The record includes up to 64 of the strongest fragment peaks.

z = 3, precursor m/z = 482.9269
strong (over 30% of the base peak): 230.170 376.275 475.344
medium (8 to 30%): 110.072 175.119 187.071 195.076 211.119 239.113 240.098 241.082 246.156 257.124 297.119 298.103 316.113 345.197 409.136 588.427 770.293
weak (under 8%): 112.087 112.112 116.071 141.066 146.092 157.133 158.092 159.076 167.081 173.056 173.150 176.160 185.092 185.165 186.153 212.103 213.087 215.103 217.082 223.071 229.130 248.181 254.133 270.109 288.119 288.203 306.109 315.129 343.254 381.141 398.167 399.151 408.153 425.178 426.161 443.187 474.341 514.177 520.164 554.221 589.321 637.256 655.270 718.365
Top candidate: QQGEETDAIVK[TMT6plex]
Reliability: 99%
Mods: a TMT 6/10/11-plex tag on K11
Molecular formula: C58[13C]4H104N15[15N]O23
Monoisotopic mass: 1445.7565 Da
Backbone bonds with an ion: 5 of 10
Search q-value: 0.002
Measured neutral mass: 1445.759 Da
Peak labels:
376.275	y1 +K[TMT6plex]
475.344	y2 +V
588.427	y3 +I
257.124	b2 +QQ
443.187	b4 +GE
239.113	b2-H2O
240.098	b2-NH3
297.119	b3-NH3
425.178	b4-H2O
426.161	b4-NH3
554.221	b5-H2O
655.270	b6-H2O
770.293	b7-H2O
229.130	a2
159.076	internal GE-CO
187.071	internal GE
217.082	internal TD
270.109	internal TDA-H2O
288.119	internal TDA
298.103	internal GEE-H2O
315.129	internal QGE
316.113	internal GEE
230.170	tag ion

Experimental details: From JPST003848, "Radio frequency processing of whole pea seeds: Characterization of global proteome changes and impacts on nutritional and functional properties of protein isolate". The sample originates from Lathyrus oleraceus subsp. oleraceus. Conditions of this sample: material: seed protein isolate. Enzyme used for proteolysis: trypsin. Measured on Q Exactive (HCD).